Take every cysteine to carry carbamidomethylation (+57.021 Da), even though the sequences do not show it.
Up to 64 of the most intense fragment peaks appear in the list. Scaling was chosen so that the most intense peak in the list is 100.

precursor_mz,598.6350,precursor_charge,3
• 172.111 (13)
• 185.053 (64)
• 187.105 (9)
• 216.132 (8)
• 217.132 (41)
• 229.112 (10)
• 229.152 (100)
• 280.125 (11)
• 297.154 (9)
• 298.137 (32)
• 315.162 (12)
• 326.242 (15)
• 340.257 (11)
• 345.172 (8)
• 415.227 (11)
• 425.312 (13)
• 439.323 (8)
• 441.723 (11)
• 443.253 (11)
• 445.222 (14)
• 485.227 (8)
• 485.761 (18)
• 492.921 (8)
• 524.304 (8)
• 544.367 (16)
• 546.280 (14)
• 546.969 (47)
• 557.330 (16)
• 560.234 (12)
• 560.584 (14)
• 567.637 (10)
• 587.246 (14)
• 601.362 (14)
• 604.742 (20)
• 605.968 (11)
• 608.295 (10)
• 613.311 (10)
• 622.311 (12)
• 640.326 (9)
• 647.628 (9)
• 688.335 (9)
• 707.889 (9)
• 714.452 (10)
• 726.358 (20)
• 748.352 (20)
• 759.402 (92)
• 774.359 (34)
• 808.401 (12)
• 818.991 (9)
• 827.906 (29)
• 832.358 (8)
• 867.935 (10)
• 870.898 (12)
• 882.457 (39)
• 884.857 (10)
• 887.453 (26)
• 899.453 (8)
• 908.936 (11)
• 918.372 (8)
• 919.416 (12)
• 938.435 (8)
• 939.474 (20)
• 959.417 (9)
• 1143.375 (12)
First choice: DKNTVYSVIEDSPAQK
Probability correct: 60%
What each peak is: 774.359: y7, 887.453: y8, 445.222: b8-18^2, 443.253: y4, 216.132: a2

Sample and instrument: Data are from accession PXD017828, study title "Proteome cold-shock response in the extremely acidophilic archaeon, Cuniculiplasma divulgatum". Taxon: Cuniculiplasma divulgatum. Sample details: strain: S5 (JCM 30642T); material: cells; medium: modified DSMZ medium 88. The digesting enzyme was trypsin.